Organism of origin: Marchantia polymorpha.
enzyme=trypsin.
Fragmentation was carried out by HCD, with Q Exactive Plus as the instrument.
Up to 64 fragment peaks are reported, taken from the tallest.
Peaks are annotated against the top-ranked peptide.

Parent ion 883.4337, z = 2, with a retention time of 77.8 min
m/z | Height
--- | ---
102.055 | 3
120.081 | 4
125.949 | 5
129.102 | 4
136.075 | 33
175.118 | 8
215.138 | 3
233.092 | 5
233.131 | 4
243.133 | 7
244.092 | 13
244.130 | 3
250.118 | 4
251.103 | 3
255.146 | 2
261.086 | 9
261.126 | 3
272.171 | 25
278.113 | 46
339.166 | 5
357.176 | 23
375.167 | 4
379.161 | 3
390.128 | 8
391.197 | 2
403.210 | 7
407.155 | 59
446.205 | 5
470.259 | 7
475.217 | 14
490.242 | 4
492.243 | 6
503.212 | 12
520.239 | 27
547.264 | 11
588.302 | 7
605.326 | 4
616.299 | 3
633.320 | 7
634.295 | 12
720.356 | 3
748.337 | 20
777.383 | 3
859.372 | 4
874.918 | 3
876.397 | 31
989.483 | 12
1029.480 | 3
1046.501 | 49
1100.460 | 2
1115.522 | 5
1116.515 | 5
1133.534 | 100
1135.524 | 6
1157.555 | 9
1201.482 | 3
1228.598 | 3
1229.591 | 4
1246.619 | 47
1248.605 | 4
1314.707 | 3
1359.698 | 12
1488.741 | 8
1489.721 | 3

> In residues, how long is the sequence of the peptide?
It contains 16 residues.

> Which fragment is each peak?
175.118 y1+ +R, 272.171 y2+ +P, 403.210 y3+ +M, 490.242 y4+ +S, 547.264 y5+ +G, 634.295 y6+ +S, 748.337 y7+ +N, 876.397 y8+ +Q, 989.483 y9+ +L, 1046.501 y10+ +G, 1133.534 y11+ +S, 1246.619 y12+ +L, 1359.698 y13+ +L, 1488.741 y14+ +E, 278.113 b2+ +YN, 407.155 b3+ +E, 520.239 b4+ +L, 633.320 b5+ +L, 720.356 b6+ +S, 777.383 b7+ +G, 255.146 y2-NH3+, 859.372 y8-NH3+, 1029.480 y10-NH3+, 1116.515 y11-NH3+, 1228.598 y12-H2O+, 1229.591 y12-NH3+, 261.086 b2-NH3+, 390.128 b3-NH3+, 503.212 b4-NH3+, 616.299 b5-NH3+, 250.118 a2+, 379.161 a3+, 492.243 a4+, 605.326 a5+, 874.918 prec-NH3++, 215.138 internal EL-CO, 243.133 internal EL, 244.092 internal NE, 339.166 internal NEL-H2O, 357.176 internal NEL, 470.259 internal NELL, 102.055 immonium E, 136.075 immonium Y

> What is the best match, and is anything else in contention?
YNELLSGLQNSGSMPR
Confidence: almost certain
Other possibilities: none

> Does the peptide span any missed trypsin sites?
Zero.